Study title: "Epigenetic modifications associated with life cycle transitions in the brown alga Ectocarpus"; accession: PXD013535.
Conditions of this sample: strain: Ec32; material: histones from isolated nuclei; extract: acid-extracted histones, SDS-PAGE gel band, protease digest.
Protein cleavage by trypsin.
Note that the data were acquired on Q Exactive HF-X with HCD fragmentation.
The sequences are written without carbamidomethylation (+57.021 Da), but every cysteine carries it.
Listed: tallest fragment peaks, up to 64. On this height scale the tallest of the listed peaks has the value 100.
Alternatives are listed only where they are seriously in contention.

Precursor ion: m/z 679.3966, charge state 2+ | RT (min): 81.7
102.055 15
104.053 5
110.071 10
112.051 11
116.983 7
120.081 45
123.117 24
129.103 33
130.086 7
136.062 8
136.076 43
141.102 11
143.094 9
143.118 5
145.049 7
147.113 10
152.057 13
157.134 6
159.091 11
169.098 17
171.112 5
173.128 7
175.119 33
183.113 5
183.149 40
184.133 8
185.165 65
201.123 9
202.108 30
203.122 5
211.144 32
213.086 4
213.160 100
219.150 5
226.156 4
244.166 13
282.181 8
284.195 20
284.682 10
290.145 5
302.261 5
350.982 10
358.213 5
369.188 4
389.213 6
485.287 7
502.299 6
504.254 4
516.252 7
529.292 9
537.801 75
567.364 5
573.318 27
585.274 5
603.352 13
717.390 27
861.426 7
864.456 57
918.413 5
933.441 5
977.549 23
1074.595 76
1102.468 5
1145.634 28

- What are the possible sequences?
  VLAPLFNTLVDR (confidence 99%)

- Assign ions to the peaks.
  b2+ 213.160, y9+ 1074.595, y9++ 537.801, a2+ 185.165, y7+ 864.456, imm. F 120.081, int PL-CO 183.149, y1+ 175.119, int PL 211.144, y10+ 1145.634, y10++ 573.318, y6+ 717.390, y8+ 977.549, b3+ 284.195, int AP 169.098, y5+ 603.352, int AP-CO 141.102, y9-NH3++ 529.292, int LAP 282.181, y4+ 502.299, y3+ 389.213, int PLF 358.213, y2+ 290.145